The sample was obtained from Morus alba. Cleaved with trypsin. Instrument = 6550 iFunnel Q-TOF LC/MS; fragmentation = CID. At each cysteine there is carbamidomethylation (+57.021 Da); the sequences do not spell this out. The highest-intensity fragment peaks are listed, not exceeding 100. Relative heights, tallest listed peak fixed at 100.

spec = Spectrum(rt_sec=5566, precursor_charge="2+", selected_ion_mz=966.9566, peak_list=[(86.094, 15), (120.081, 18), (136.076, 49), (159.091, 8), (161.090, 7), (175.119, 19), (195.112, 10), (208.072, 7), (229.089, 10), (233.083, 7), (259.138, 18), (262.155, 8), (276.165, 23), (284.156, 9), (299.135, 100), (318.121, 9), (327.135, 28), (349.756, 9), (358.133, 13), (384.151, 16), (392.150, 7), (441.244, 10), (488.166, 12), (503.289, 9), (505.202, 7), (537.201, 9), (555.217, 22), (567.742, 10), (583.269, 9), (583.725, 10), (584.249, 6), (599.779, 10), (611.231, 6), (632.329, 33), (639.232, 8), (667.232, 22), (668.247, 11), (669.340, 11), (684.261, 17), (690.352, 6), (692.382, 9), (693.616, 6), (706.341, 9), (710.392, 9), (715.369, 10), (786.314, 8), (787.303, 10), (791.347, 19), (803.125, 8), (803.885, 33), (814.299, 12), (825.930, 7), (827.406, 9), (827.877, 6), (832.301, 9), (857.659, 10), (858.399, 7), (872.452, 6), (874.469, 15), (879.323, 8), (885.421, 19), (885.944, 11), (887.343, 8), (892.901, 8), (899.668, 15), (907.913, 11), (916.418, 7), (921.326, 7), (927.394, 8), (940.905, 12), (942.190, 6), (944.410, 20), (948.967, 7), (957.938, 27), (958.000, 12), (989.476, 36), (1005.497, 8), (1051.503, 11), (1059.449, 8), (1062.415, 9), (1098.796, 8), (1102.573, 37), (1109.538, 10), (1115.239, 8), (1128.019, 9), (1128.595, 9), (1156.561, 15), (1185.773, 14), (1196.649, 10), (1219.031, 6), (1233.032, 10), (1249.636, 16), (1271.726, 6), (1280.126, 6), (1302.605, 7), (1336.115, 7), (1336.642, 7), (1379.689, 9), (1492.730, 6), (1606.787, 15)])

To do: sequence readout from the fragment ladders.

Since the precursor at m/z 966.9566 has charge 2+, its neutral mass is 1931.899 Da.

In the y series, reading runs from the C-terminus and begins at water plus a proton (19.018):
y1 175.119: +156.101 = R
y2 276.165: +101.046 = T
y4 503.289: +227.124 = a gap consistent with A + R, or L/I + N, or Q + V
y5 632.329: +129.040 = E
y7 874.469: +242.140 = a gap consistent with E + L/I, or K + N
y8 989.476: +115.007 = D
y9 1102.573: +113.097 = L/I
y10 1249.636: +147.063 = F
y12 1492.730: +243.094 = a gap consistent with D + Q, or E + N, or G + W
y? 1606.787: +114.057 = a mass that would fit N, or G + G
From the last y ion to the intact peptide (MH+): 326.12 = a mass that would fit Y + Y

b series from the N-terminal end, starting value H+ (1.007):
b2 327.135: +326.128 = a mass that would fit Y + Y
b3 384.151: +57.016 = G
b5 555.217: +171.066 = a gap consistent with G + N
b6 684.261: +129.044 = E
b8 944.410: +260.149 = a gap consistent with F + L/I
b9 1059.449: +115.039 = D

The complement of y 1492.730 lies 57.03 from b 384.151: G
The complement of y 1492.730 lies 114.03 from b 555.217: N

Partial sequence: <gap 326.128>GGNEFLD<gap 242.140>E<gap 227.124>TR. Read L as L or I.

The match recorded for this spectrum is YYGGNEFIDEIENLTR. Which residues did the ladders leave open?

326.128 = YY (calculated 326.127)
242.140 = EI (calculated 242.127)
227.124 = NL (calculated 227.127)
Its calculated mass is 1931.890 Da, and the precursor gives 1931.899.

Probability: 0.99
Assigned peaks: 299.135 (a2), 136.076 (imm(Y)), 1102.573 (y9), 989.476 (y8), 803.885 (y14 2+), 632.329 (y5), 327.135 (b2), 957.938 (parent-H2O 2+), 276.165 (y2), 555.217 (b5), 667.232 (b6-NH3), 944.410 (b8), 175.119 (y1), 885.421 (y15 2+), 120.081 (imm(F)), 259.138 (y2-NH3), 684.261 (b6), 1249.636 (y10), 384.151 (b3), 1606.787 (y14), 874.469 (y7), 86.094 (imm(L/I)), 358.133 (internal-GGNE), 814.299 (b7-NH3), 503.289 (y4), 537.201 (b5-H2O), 1059.449 (b9), 927.394 (b8-NH3), 916.418 (a8), 1492.730 (y12)